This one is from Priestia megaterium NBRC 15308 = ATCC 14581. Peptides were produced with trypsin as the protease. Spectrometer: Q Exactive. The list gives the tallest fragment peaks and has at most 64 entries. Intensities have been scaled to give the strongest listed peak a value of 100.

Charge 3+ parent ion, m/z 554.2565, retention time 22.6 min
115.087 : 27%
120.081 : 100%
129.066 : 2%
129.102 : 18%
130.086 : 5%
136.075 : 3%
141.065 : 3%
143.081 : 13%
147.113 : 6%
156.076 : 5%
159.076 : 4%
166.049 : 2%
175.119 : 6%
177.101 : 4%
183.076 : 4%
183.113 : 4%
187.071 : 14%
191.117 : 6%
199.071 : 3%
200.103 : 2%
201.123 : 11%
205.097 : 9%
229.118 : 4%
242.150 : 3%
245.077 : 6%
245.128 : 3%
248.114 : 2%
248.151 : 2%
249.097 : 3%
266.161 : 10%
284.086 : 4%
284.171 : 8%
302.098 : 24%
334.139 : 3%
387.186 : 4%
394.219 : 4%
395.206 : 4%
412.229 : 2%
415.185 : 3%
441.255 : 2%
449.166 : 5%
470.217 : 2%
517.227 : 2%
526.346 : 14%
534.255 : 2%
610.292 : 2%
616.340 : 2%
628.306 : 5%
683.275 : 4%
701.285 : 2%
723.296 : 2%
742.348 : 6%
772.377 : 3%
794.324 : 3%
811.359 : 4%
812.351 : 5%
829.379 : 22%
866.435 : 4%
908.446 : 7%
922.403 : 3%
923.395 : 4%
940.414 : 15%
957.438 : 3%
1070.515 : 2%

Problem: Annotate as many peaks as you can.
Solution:
  115.09 a2
  120.08 imm F
  129.10 y1-18
  130.09 y1-17
  143.08 b2
  147.11 y1
  159.08 internal GE-28
  177.10 internal FG-28
  187.07 internal GE
  201.12 internal DL-28
  205.10 internal FG
  229.12 internal DL
  242.15 internal LQ
  245.08 internal ED
  266.16 y2-18
  284.09 internal GED-18
  284.17 y2
  302.10 internal GED
  334.14 internal FGE
  394.22 y3-18
  395.21 y3-17
  412.23 y3
  415.19 internal GEDL
  449.17 internal FGED
  470.22 y8-18^2
  610.29 y5-18
  628.31 y5
  742.35 y6
  812.35 y7-17
  829.38 y7
  940.41 y8-17
  957.44 y8
  1070.52 y9

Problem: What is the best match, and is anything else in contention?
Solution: AAFGEDLQSNSEQHK
Probability: 99%
Other candidates: none in contention

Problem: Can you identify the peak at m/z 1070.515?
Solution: The signal at m/z 1070.515 is annotated y9: the last 9 residues (LQSNSEQHK), charge 1+.

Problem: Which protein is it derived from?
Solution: HEAT repeat family protein (BG04_4288, A0A0B6AZD9), residues 81 to 95.

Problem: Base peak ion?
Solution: m/z 120.081 is identified as imm F, representing the immonium ion of phenylalanine.

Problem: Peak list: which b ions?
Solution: b2.